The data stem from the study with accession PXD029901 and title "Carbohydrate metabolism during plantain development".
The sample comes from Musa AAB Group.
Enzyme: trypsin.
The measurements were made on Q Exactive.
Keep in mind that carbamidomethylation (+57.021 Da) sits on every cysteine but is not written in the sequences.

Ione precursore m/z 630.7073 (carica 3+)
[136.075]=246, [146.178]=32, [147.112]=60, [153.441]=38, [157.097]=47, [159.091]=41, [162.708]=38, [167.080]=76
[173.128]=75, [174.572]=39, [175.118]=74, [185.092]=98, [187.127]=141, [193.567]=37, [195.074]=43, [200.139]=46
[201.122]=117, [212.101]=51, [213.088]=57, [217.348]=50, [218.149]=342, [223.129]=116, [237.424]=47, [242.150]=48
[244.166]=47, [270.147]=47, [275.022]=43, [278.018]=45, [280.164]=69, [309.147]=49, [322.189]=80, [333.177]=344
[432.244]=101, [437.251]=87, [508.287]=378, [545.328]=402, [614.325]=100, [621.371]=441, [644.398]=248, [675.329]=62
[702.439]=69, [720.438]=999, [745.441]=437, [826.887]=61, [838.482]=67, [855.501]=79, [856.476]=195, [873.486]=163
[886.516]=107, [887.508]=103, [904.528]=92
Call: SVLHALVPSLQTVLVDAK - 0.99
Formula: C86H148N22O25 | Intensity explained: 70% | Bond coverage: 12 of 17 | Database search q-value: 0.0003 | Protein: Lipoxygenase (GSMUA_214390.1, A0A804IAY4) | Protein positions: 326-343 | Precursor neutral mass: 1889.100 Da
Explained peaks: [(147.112, "y1+"), (218.149, "y2+"), (333.177, "y3+"), (432.244, "y4+"), (545.328, "y5+"), (644.398, "y6+"), (745.441, "y7+"), (437.251, "b4+"), (508.287, "b5+"), (621.371, "b6+"), (720.438, "b7+"), (904.528, "b9+"), (200.139, "y2-H2O+"), (201.122, "y2-NH3+"), (855.501, "y8-H2O+"), (856.476, "y8-NH3+"), (886.516, "b9-H2O+"), (157.097, "int(PS-CO)"), (167.080, "int(PS-H2O)"), (185.092, "int(PS)"), (242.150, "int(LQ)"), (322.189, "int(LHA)")]